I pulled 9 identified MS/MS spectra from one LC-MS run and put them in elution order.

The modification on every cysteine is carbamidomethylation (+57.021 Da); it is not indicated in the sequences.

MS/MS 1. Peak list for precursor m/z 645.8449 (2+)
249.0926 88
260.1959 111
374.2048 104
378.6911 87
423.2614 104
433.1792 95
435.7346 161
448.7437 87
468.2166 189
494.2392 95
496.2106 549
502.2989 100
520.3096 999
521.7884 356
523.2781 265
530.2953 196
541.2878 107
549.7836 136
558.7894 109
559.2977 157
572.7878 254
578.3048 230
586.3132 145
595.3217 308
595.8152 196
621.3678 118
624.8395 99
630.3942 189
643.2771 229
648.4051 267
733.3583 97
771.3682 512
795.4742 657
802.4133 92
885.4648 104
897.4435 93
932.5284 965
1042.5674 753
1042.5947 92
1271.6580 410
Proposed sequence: TEQHFKPYLK
Posterior probability: 0.99
Labelled peaks:
y2 260.1959
int. PYL 374.2048
y3 423.2614
a4 468.2166
b4 496.2106
y4-18 502.2989
y4 520.3096
int. QHFK 541.2878
b9^2+ 572.7878
y9-18^2+ 586.3132
y9^2+ 595.3217
b5 643.2771
y5 648.4051
b6 771.3682
y6 795.4742
y7 932.5284

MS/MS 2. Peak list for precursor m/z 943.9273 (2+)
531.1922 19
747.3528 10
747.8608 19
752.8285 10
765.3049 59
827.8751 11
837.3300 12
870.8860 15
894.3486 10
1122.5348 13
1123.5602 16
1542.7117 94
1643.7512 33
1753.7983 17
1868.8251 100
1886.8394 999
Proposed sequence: DQTPVTHTLEPHHCSQ
Posterior probability: 0.90
Labelled peaks:
y4 531.1922
b13^2+ 747.3528
y6 765.3049
b15^2+ 870.8860
y7 894.3486
b10 1122.5348
y13 1542.7117
y14 1643.7512
y15-18 1753.7983
p 1886.8394

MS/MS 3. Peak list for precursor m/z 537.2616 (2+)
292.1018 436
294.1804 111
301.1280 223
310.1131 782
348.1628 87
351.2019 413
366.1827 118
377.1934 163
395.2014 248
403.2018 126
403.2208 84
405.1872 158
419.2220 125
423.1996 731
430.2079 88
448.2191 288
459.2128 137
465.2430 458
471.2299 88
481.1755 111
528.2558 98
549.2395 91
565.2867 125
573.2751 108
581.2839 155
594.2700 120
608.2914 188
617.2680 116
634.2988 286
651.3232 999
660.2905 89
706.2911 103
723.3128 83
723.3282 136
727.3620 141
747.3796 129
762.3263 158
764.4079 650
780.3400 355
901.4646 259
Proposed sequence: GDHLWNGFK
Posterior probability: 0.99
Labelled peaks:
b3-18 292.1018
y2 294.1804
int. WN 301.1280
b3 310.1131
y3 351.2019
a4 395.2014
b4-18 405.1872
b4 423.1996
y4-17 448.2191
y4 465.2430
int. LWNG 471.2299
p-18^2+ 528.2558
y5-17 634.2988
y5 651.3232
b6-17 706.2911
y6-17 747.3796
b7-18 762.3263
y6 764.4079
b7 780.3400
y7 901.4646

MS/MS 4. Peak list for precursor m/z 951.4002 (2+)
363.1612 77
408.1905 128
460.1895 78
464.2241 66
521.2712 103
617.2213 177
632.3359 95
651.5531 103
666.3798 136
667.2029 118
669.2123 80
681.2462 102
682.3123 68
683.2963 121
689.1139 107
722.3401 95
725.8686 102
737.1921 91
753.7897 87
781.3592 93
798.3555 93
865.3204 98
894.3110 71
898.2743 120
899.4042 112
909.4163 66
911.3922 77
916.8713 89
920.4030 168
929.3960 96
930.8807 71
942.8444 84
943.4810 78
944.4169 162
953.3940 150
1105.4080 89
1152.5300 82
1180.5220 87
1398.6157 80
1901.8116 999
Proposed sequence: EQM(ox)TESGDVEVCINM(ox)K
Posterior probability: 0.90
Labelled peaks:
y3 408.1905
y4 521.2712
b5-18 617.2213
b8 894.3110
y7 909.4163
b10-17 1105.4080
y10 1180.5220

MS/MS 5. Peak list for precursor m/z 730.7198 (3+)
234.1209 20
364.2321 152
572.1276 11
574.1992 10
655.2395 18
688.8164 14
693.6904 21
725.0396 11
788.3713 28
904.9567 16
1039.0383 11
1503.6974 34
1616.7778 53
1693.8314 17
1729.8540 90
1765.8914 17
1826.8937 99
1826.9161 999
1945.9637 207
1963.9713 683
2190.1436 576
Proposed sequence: IIHPLLQTSNERPCENLR
Posterior probability: 0.90
Labelled peaks:
b3 364.2321
p-17^3+ 725.0396
y6 788.3713
y15-18^2+ 904.9567
y17^2+ 1039.0383
y12 1503.6974
y13 1616.7778
y14 1729.8540
y15 1826.9161
y16-18 1945.9637
y16 1963.9713
p 2190.1436

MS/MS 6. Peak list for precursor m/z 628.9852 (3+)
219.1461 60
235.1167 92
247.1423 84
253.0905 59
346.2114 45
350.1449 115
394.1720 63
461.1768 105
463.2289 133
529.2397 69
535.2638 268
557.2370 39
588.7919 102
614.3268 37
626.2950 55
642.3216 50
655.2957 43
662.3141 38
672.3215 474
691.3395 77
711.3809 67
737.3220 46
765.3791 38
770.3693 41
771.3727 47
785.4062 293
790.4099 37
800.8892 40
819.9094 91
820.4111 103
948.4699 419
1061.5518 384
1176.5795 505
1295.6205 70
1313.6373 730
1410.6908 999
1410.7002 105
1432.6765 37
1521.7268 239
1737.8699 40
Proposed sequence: FVVEPHDLYLHCTVR
Posterior probability: 0.99
Labelled peaks:
a2 219.1461
int. PH 235.1167
b2 247.1423
int. HD 253.0905
b3 346.2114
int. PHD 350.1449
int. VEPH 463.2289
int. HDLY 529.2397
y4 535.2638
y9^2+ 588.7919
int. PHDLY 626.2950
y5-17 655.2957
y5 672.3215
y12^2+ 770.3693
y6 785.4062
y13^2+ 819.9094
y13^2+ M+1 820.4111
y7 948.4699
y8 1061.5518
y9 1176.5795
y10-18 1295.6205
y10 1313.6373
y11 1410.6908
y12-18 1521.7268
y14 1737.8699

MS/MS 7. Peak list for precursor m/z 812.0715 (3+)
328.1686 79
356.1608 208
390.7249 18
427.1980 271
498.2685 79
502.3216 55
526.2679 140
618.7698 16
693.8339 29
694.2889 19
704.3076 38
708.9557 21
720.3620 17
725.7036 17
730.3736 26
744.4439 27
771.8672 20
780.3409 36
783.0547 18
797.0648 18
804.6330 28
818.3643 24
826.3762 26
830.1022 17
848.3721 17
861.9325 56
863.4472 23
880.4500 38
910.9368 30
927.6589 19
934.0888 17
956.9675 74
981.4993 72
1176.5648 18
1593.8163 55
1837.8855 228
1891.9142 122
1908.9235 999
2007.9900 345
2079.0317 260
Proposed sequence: (pyro)-QMIAVADENQNHNLELEEILK
Posterior probability: 0.90
Labelled peaks:
a3 328.1686
b3 356.1608
b4 427.1980
a5 498.2685
y4 502.3216
b5 526.2679
y6 744.4439
y14^2+ 861.9325
y15-17^2+ 910.9368
y13 1593.8163
y15 1837.8855
y16 1908.9235
y17 2007.9900
y18 2079.0317

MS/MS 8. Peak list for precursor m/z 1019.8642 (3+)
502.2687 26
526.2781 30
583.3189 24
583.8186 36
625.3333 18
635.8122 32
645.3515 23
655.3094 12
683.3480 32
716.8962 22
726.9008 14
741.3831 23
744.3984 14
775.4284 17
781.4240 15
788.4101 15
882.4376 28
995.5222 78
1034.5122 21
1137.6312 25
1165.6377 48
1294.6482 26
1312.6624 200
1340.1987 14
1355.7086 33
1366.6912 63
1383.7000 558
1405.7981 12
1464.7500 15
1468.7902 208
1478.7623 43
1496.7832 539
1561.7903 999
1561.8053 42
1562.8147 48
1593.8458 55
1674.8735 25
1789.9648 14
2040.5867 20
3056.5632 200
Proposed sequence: QRPTGDNIIGIM(ox)ALPPVAYEEVQGITMK
Posterior probability: 0.90
Labelled peaks:
b11^2+ 583.3189
b6 655.3094
b13-18^2+ 683.3480
b15-18^2+ 788.4101
b8 882.4376
b9 995.5222
y9 1034.5122
a11 1137.6312
b11 1165.6377
b12-18 1294.6482
b12 1312.6624
b25^2+ 1340.1987
a13 1355.7086
b13-17 1366.6912
b13 1383.7000
y13 1464.7500
a14 1468.7902
b14-18 1478.7623
b14 1496.7832
y14 1561.7903
b15 1593.8458
y15 1674.8735
b17 1789.9648

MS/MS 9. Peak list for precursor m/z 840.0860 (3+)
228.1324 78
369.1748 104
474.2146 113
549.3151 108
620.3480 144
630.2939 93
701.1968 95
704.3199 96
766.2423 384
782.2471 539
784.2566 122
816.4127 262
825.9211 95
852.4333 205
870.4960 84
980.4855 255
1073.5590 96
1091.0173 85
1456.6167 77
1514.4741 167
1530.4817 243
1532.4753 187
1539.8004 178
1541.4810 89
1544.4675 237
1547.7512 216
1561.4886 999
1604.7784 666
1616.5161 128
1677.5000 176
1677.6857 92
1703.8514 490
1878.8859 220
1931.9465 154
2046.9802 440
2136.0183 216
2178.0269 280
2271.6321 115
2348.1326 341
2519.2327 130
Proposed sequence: AVGLMDDLVGGM(ox)SALSDLHAFNLR
Posterior probability: 0.90
Labelled peaks:
b3 228.1324
y4 549.3151
y5 620.3480
y16^2+ 852.4333
y7 870.4960
y14 1547.7512
y15 1604.7784
y16 1703.8514
y18 1931.9465
y19 2046.9802
y20 2178.0269
y22 2348.1326

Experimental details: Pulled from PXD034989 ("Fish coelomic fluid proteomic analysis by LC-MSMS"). Digestion: trypsin. For these measurements the instrument was timsTOF Pro.